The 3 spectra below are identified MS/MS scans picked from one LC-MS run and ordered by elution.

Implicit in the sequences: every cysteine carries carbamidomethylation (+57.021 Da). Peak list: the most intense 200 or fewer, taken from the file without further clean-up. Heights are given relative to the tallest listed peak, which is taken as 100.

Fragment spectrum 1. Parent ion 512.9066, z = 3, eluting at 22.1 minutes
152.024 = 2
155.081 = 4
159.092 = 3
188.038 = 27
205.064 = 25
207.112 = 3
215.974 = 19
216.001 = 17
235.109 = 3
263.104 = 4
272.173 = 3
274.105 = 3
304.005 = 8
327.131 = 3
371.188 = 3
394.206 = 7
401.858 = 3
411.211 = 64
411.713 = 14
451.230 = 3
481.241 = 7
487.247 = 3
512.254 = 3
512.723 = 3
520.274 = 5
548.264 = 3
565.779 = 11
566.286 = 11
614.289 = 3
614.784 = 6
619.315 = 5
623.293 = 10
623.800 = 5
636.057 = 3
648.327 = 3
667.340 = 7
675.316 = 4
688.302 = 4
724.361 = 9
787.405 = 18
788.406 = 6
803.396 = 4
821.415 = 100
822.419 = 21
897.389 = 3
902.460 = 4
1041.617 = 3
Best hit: GSFDGTANPASNRDK, 90%
Peak labels: 394.206 -> y(7)++ | 451.230 -> y(8)++ | 565.779 -> y(11)++ | 566.286 -> y(11)++ isotope | 614.289 -> y(12)-H2O++ | 614.784 -> y(12)-NH3++ | 619.315 -> y(5) | 623.293 -> y(12)++ | 623.800 -> y(12)++ isotope | 787.405 -> y(7) | 788.406 -> y(7) isotope

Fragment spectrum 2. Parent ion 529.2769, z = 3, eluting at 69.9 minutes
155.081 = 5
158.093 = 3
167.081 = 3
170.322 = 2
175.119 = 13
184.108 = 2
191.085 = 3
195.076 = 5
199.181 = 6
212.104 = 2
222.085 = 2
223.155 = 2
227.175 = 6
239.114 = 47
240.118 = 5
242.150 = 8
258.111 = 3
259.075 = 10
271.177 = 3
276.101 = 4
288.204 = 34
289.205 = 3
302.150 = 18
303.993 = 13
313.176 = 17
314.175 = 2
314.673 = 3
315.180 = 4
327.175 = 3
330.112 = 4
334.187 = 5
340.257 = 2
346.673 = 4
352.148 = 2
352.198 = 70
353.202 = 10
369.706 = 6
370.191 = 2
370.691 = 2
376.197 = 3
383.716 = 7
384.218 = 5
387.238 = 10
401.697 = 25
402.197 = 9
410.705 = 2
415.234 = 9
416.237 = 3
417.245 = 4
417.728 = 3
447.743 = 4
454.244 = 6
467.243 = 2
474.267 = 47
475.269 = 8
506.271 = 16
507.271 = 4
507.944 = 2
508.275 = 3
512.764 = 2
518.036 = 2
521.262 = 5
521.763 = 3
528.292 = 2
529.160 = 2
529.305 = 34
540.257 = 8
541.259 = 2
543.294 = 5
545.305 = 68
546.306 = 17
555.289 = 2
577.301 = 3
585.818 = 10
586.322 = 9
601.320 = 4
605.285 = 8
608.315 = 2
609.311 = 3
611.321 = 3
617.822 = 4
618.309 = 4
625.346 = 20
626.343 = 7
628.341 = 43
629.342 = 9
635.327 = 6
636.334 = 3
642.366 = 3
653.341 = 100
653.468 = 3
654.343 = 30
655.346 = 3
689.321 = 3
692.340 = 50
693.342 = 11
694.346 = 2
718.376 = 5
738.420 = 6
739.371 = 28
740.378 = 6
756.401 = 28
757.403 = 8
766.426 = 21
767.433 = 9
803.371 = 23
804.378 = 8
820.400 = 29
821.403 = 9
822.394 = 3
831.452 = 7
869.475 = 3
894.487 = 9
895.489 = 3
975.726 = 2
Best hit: THLPGFIQM[Oxidation]AGELR, 99%
Peak labels: 155.081 -> int. PG | 158.093 -> y(1)-NH3 | 175.119 -> y(1) | 239.114 -> b(2) | 240.118 -> b(2) isotope | 242.150 -> int. IQ | 258.111 -> int. AGE | 271.177 -> y(2)-NH3 | 276.101 -> int. QM[Oxidation] | 288.204 -> y(2) | 289.205 -> y(2) isotope | 302.150 -> int. PGF | 314.673 -> y(6)-CH4SO++ | 327.175 -> b(6)++ | 334.187 -> b(3)-H2O | 346.673 -> y(6)++ | 352.198 -> b(3) | 353.202 -> b(3) isotope | 383.716 -> b(7)++ | 384.218 -> b(7)++ isotope | 401.697 -> y(7)-H2O++ | 402.197 -> y(7)-H2O++ isotope | 410.705 -> y(7)++ | 415.234 -> int. LPGF | 416.237 -> int. LPGF isotope | 417.245 -> y(3) | 447.743 -> b(8)++ | 467.243 -> y(8)++ | 474.267 -> y(4) | 475.269 -> y(4) isotope | 506.271 -> b(5) | 507.271 -> b(5) isotope | 507.944 -> parent-CH4SO+++ | 508.275 -> parent-CH4SO+++ isotope | 521.262 -> b(9)++ | 521.763 -> b(9)++ isotope | 543.294 -> int. PGFIQ | 545.305 -> y(5) | 546.306 -> y(5) isotope | 585.818 -> y(11)-CH4SO++ | 586.322 -> y(11)-CH4SO++ isotope | 609.311 -> y(11)-NH3++ | 617.822 -> y(11)++ | 625.346 -> a(6) | 628.341 -> y(6)-CH4SO | 629.342 -> y(6)-CH4SO isotope | 635.327 -> b(6)-H2O | 636.334 -> b(6)-H2O isotope | 653.341 -> b(6) | 654.343 -> b(6) isotope | 655.346 -> b(6) 2nd isotope | 692.340 -> y(6) | 693.342 -> y(6) isotope | 694.346 -> y(6) 2nd isotope | 756.401 -> y(7)-CH4SO | 757.403 -> y(7)-CH4SO isotope | 766.426 -> b(7) | 767.433 -> b(7) isotope | 803.371 -> y(7)-NH3 | 804.378 -> y(7)-NH3 isotope | 820.400 -> y(7) | 821.403 -> y(7) isotope | 894.487 -> b(8) | 895.489 -> b(8) isotope

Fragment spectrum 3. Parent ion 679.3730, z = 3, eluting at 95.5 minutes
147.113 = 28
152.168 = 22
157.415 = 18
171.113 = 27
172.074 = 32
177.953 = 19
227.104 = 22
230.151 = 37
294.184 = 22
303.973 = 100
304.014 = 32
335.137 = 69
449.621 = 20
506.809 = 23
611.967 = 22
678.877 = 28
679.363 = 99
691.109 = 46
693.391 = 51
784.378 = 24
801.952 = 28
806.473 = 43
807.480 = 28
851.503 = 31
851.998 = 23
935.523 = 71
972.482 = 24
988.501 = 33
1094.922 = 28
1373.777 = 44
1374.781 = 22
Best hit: NGYVTKPEVIELSQAIFK, 99%
Peak labels: 147.113 -> y(1) | 172.074 -> b(2) | 227.104 -> int. PE | 230.151 -> int. TK | 294.184 -> y(2) | 335.137 -> b(3) | 693.391 -> y(6) | 801.952 -> y(14)++ | 806.473 -> y(7) | 807.480 -> y(7) isotope | 851.503 -> y(15)++ | 851.998 -> y(15)++ isotope | 935.523 -> y(8) | 988.501 -> b(9) | 1373.777 -> y(12) | 1374.781 -> y(12) isotope

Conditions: The sample under study is from Danio rerio. Sample details: material: photoreceptor outer segments (retina); genotype: bbs1 knockout; time: adult, 5 months; extract: sucrose gradient enriched outer segments. The sample was digested using trypsin. For these measurements the instrument was Q Exactive HF and fragmentation was done by HCD.